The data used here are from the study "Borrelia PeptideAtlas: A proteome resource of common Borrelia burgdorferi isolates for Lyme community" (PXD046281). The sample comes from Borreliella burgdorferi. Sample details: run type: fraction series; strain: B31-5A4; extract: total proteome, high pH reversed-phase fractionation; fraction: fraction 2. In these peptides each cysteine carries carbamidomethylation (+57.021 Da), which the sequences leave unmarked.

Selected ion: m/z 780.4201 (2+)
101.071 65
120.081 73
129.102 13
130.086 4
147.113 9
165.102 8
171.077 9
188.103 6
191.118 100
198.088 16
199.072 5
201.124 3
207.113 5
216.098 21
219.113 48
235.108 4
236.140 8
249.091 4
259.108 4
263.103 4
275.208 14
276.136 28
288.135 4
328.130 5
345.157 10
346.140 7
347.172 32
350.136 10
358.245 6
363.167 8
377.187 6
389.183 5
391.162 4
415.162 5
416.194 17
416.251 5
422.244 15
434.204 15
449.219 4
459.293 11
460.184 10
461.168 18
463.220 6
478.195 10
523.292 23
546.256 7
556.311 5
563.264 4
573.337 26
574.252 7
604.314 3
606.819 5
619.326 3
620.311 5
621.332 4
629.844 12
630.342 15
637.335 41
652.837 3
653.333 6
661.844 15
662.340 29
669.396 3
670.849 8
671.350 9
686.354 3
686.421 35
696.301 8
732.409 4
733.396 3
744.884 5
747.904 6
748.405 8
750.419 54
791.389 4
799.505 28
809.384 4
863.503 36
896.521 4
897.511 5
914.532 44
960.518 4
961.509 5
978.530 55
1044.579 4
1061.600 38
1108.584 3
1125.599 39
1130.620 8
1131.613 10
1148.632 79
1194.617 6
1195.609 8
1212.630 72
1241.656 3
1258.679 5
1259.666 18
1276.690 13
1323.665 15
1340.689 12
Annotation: no assignments
Rank 1: unknown